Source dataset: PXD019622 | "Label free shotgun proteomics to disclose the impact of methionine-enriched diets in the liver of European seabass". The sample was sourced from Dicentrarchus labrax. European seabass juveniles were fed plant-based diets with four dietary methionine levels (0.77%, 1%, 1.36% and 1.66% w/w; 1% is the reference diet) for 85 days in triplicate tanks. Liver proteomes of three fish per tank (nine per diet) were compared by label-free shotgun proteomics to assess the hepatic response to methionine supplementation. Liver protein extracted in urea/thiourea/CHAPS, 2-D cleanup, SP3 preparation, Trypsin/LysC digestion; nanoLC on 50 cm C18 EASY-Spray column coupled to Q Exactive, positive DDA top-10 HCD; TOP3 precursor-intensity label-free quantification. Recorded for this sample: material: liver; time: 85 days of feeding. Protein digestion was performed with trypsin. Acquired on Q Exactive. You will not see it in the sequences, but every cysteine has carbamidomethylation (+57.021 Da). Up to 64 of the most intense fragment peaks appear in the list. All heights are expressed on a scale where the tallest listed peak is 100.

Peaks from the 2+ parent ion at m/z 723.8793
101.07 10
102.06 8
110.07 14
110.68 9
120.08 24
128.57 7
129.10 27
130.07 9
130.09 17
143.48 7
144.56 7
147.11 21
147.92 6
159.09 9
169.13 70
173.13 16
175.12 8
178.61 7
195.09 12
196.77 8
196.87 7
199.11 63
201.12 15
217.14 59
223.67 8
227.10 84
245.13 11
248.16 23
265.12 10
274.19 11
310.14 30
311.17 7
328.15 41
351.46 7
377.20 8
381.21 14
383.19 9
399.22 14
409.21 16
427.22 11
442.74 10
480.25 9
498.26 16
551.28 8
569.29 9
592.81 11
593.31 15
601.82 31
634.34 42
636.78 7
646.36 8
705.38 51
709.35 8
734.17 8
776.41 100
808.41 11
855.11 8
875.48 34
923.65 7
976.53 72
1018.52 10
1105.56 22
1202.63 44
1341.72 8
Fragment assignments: y1 +K 147.11; y2 +T 248.16; y3 +E 377.20; y6 +GTV 634.34; y7 +A 705.38; y8 +A 776.41; y9 +V 875.48; y10 +T 976.53; y11 +E 1105.56; y12 +P 1202.63; y12++ 601.82; b2 +LM 245.13; y1-H2O 129.10; y1-NH3 130.09; y12-H2O++ 592.81; a2 217.14; int. TV-CO 173.13; int. PE-CO 199.11; int. TV 201.12; int. PE 227.10; int. PET-H2O 310.14; int. PET 328.15; int. PETV 427.22; int. PETVA 498.26; int. PETVAA 569.29; imm. E 102.06; y12-H2O++ 13C 593.31
Interpretation: LMPETVAAGTVETK
Probability: 99%
Modified residues: none; Elemental formula: C62H107N15O22S; Matched intensity: 68%; Taxon: Dicentrarchus labrax; Order taken from the database: L1-M2, G9-V11